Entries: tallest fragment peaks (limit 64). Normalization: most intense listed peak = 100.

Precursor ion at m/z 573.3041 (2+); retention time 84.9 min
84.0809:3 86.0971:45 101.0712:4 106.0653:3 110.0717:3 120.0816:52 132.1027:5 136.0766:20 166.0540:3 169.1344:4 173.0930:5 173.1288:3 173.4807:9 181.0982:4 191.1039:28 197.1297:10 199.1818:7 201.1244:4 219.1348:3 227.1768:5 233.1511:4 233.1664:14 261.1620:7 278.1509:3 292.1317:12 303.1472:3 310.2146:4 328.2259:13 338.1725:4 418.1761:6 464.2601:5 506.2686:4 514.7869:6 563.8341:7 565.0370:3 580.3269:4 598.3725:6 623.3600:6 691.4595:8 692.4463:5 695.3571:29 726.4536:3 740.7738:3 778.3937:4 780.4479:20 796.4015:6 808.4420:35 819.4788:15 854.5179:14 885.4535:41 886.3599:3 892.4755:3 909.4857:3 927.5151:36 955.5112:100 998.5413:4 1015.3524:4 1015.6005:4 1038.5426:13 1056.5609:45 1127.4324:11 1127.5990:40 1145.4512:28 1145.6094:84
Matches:
- FLYRDLFTA - very strong, 99%
Modified residues: none
Chemical formula: C56H80N12O14
Theoretical neutral mass: 1144.5917 Da
Matched intensity: 66%
Bonds covered: 7 of 8
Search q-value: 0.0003
Organism: Homo sapiens
Order not fixed by the main ion series: Y3-R4
Assignments:
86.0971	imm L/I
120.0816	imm F
136.0766	imm Y
173.0930	y2-18
191.1039	y2
233.1664	a2
261.1620	b2
338.1725	y3
580.3269	b4
695.3571	b5
780.4479	a6
808.4420	b6
885.4535	y7
927.5151	a7
955.5112	b7
998.5413	y8
1038.5426	b8-18
1056.5609	b8
1145.6094	parent

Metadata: The material is from Homo sapiens. The sample: run type: fraction series; strain: SK-N-MC expressing HLA-A*02:01; material: cells; health: Ewing sarcoma; treatment: untreated; extract: HLA class I peptides (bb7.2 immunoprecipitation); fraction: 3. The analysis was done without digesting the sample with a protease. MS instrument: Orbitrap Fusion.